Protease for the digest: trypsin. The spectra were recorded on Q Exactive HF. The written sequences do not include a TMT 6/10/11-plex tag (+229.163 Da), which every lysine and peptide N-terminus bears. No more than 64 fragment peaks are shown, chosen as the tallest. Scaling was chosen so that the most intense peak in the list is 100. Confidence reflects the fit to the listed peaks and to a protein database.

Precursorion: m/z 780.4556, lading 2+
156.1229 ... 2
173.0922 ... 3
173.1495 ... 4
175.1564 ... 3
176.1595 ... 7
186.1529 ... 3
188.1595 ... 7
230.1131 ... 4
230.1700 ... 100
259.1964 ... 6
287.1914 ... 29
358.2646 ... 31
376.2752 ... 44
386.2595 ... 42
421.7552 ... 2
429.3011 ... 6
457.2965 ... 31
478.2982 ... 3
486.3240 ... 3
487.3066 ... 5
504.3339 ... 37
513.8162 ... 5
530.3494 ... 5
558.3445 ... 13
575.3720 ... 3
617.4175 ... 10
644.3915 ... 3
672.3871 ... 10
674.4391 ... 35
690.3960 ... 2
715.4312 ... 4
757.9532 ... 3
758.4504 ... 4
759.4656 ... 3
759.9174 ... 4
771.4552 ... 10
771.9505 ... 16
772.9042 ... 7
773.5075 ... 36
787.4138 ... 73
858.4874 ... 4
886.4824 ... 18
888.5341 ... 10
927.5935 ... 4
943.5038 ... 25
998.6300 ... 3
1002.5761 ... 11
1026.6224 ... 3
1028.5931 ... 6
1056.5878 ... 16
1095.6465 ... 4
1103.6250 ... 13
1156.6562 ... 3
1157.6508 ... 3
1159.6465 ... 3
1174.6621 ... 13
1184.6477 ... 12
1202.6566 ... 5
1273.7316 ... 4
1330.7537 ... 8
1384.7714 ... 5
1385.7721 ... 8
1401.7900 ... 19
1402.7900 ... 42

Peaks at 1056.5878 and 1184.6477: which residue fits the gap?
Taking the difference yields 128.0599, in agreement with glutamine (Q), residue mass 128.0586.

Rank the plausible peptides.
GVATNDVGIQK
How sure: very strong
Competing matches: none close

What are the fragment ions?
173.0922 is int AT; 230.1700 is intact tag; 259.1964 is a1; 287.1914 is b1; 358.2646 is a2; 376.2752 is y1; 386.2595 is b2; 429.3011 is a3; 457.2965 is b3; 486.3240 is y2-H2O; 487.3066 is y2-NH3; 504.3339 is y2; 530.3494 is a4; 558.3445 is b4; 617.4175 is y3; 644.3915 is a5; 672.3871 is b5; 674.4391 is y4; 771.4552 is parent-H2O^2; 771.9505 is parent-NH3^2; 773.5075 is y5; 787.4138 is b6; 858.4874 is a7; 886.4824 is b7; 888.5341 is y6; 943.5038 is b8; 1002.5761 is y7; 1028.5931 is a9; 1056.5878 is b9; 1103.6250 is y8; 1156.6562 is y9-H2O; 1157.6508 is y9-H2O 13C; 1174.6621 is y9; 1184.6477 is b10; 1273.7316 is y10